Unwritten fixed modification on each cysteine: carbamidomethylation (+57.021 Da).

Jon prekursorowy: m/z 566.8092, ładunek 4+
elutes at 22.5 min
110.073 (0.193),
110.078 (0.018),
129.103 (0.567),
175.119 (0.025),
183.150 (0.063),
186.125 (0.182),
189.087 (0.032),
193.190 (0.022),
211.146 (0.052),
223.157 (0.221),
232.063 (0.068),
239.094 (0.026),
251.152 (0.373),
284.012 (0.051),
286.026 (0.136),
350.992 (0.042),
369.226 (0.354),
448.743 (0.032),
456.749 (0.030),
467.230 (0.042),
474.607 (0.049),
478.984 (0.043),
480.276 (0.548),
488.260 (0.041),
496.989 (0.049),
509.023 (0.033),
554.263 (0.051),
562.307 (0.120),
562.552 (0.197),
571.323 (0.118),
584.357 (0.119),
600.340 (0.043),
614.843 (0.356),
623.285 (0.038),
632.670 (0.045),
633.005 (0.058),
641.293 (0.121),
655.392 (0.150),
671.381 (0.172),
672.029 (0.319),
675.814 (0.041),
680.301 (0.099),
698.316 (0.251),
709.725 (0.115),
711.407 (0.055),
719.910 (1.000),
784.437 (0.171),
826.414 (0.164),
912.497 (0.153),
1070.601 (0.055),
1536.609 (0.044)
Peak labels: 110.073 imm. H, 175.119 y1, 183.150 int PL-CO, 186.125 int GK, 189.087 int ST, 211.146 int PL, 223.157 a2, 251.152 b2, 369.226 y3, 456.749 y8++, 467.230 b4, 480.276 y13+++, 554.263 b5, 562.307 precursor-H2O++++, 562.552 precursor-NH3++++, 571.323 y10++, 584.357 y5, 614.843 y11++, 623.285 b6-H2O, 632.670 b18+++, 633.005 b18+++ isotope, 641.293 b6, 655.392 y6, 671.381 y12++, 672.029 y19+++, 680.301 b7-H2O, 698.316 b7, 709.725 y20+++, 719.910 y13++, 784.437 y7, 826.414 b8, 912.497 y8
Plausible peptides:
- HLSESSGKPLSTKQEASKPPR (high)
Formula: C96H162N30O33
Theoretical neutral mass: 2263.1921 Da
Matched intensity: 81%
Bond coverage: 16 of 20
Residues the ladder does not order: S3-E4, T12-K13, S17-K18

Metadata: Species: Homo sapiens. The digest was prepared with trypsin. For these spectra the fragmentation method was HCD.